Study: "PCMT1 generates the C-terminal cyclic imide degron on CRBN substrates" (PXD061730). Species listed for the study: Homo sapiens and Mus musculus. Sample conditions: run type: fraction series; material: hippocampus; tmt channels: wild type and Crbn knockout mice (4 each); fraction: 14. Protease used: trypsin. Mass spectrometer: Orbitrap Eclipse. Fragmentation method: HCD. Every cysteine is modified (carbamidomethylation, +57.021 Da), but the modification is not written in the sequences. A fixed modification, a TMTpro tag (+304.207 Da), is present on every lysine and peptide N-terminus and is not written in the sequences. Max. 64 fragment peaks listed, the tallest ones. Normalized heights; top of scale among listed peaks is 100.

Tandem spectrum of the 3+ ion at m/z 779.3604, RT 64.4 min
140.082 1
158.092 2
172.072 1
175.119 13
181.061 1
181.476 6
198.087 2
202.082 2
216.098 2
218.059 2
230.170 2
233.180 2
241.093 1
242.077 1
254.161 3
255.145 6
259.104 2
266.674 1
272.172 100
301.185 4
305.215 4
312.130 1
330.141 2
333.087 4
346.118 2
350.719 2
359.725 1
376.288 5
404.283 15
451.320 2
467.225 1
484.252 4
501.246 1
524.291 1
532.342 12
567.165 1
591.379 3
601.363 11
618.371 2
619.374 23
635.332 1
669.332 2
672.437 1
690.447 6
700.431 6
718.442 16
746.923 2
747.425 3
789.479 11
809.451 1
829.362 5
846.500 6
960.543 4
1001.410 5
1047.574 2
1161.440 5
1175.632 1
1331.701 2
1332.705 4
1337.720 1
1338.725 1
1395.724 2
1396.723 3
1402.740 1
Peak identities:
m/z 175.119: y1
m/z 272.172: y2
m/z 484.252: y4
m/z 669.332: y6
m/z 829.362: y7
m/z 1001.410: y9
m/z 1161.440: y10
m/z 404.283: b1
m/z 532.342: b2
m/z 619.374: b3
m/z 718.442: b4
m/z 789.479: b5
m/z 846.500: b6
m/z 960.543: b7
m/z 1047.574: b8
m/z 1175.632: b9
m/z 158.092: y1-NH3
m/z 254.161: y2-H2O
m/z 255.145: y2-NH3
m/z 467.225: y4-NH3
m/z 601.363: b3-H2O
m/z 700.431: b4-H2O
m/z 376.288: a1
m/z 591.379: a3
m/z 690.447: a4
m/z 172.072: internal GN
m/z 198.087: internal QS-H2O
m/z 202.082: internal NS
m/z 216.098: internal QS
m/z 218.059: internal CG
m/z 241.093: internal GNS-H2O
m/z 259.104: internal GNS
m/z 312.130: internal NSQ-H2O
m/z 330.141: internal NSQ
m/z 333.087: internal CGD
m/z 346.118: internal QCG
m/z 305.215: tag ion
Sequences that fit: {"VQSVAGNSQCGDCGQPDPR": "99%"}
PTMs: only the fixed ones | Formula: C86[13C]7H151N29[15N]2O35S2 | Share of listed intensity explained: 85% | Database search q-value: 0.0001